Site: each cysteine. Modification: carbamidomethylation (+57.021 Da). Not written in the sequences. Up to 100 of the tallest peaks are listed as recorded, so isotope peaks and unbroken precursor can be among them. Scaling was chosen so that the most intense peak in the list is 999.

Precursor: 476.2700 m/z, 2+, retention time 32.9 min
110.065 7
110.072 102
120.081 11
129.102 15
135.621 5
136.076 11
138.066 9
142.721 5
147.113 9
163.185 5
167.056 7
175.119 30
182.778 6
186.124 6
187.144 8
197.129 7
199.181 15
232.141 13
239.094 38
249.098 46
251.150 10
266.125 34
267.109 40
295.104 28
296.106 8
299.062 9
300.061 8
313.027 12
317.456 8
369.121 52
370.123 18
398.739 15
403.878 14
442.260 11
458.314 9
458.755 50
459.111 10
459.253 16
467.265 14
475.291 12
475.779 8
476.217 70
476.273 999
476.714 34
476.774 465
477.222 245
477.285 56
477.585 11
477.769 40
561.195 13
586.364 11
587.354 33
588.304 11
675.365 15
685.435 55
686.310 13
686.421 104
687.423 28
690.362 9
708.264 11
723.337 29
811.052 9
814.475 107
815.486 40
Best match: HQVQ[Deamidated]LLGR, probability 0.90; else HQ[Deamidated]VQLLGR, probability 0.05
Same sequence; the site is what is uncertain.
Molecular formula: C41H70N14O12
Calculated mass: 950.5298 Da
Share of listed intensity explained: 63%
Cleavages seen: 6 of 7
Protein match: Probable ATP-dependent RNA helicase DDX23 (DDX23, Q9BUQ8)
Organism: Homo sapiens
Residues the ladder does not order: none
Fragment assignments (top candidate):
ion	m/z
imm(H)	110.07
y1	175.12
y2	232.14
b2-NH3	249.10
b2	266.13
y4	458.31
parent-H2O^2+	467.27
parent^2+	476.27
parent^2+ M+1	476.77
y5	587.35
y6	686.42
y6 M+1	687.42
y7	814.48

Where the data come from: Material from Homo sapiens was analysed. Digestion of the proteins employed trypsin. The fragmentation method was HCD.